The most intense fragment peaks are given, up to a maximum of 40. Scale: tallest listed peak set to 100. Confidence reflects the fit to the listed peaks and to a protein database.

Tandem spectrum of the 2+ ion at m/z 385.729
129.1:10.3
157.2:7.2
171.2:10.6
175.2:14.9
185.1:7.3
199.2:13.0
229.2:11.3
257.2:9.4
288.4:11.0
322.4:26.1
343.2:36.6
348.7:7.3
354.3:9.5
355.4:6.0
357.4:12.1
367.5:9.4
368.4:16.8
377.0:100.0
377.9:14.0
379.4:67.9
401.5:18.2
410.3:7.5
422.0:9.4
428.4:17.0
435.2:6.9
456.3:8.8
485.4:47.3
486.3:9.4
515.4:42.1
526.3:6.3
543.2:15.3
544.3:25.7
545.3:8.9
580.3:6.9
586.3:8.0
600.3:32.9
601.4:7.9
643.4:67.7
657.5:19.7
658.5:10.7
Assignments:
- 157.2: y1-H2O+
- 171.2: b2+
- 175.2: y1+
- 343.2: y3+
- 377.0: parent-H2O++
- 410.3: b5-H2O+
- 428.4: b5+
- 456.3: y4+
- 526.3: y5-NH3+
- 543.2: y5+
- 600.3: y6+
- 601.4: y6+ isotope
- 657.5: y7+
- 658.5: y7+ isotope
Matches: {"LGGSLPAR": 0.99}
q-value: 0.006

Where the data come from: The study covers Bathymodiolus thermophilus and Bathymodiolus azoricus. Conditions of this sample: material: gill tissue. Digestion protease: trypsin. Expect fragment mass errors of up to 0.5 m/z.